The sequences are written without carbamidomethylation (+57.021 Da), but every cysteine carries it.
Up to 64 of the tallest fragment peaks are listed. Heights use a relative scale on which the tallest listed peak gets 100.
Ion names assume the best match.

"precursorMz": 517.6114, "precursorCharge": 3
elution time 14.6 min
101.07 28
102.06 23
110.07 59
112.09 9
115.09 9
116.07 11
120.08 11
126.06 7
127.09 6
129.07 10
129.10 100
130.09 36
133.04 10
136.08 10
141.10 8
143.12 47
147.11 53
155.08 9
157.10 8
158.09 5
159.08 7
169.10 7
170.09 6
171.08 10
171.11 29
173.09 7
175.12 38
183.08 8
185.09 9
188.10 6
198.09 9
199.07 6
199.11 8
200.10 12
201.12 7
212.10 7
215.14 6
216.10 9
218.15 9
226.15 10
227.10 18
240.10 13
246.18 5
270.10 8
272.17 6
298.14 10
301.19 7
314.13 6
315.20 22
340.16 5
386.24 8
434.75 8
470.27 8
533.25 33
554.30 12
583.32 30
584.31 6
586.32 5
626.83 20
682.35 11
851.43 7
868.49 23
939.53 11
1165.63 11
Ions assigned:
mz,ion
101.07,immonium Q
102.06,immonium E
129.10,y1-H2O
130.09,y1-NH3
143.12,a2
147.11,y1
171.11,b2
201.12,y2-NH3
218.15,y2
298.14,internal PEA
314.13,internal SPE
315.20,y3
386.24,y4
434.75,y8²⁺
470.27,y9²⁺
554.30,internal PKQEA
583.32,y11²⁺
626.83,y12²⁺
682.35,y13-NH3²⁺
868.49,y8
939.53,y9
1165.63,y11
Candidate: VAQSPEAPKQEAPAK (confident, 99%)
Modifications: none | Calculated mass: 1549.8100 Da | Bonds covered: 9 of 14 | Organism: Homo sapiens | Observed mass: 1549.812 Da

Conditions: Taxon: Homo sapiens. Sample details: material: liver tissue; method: LC-MS/MS, Q Exactive HF. Ions fragmented via HCD.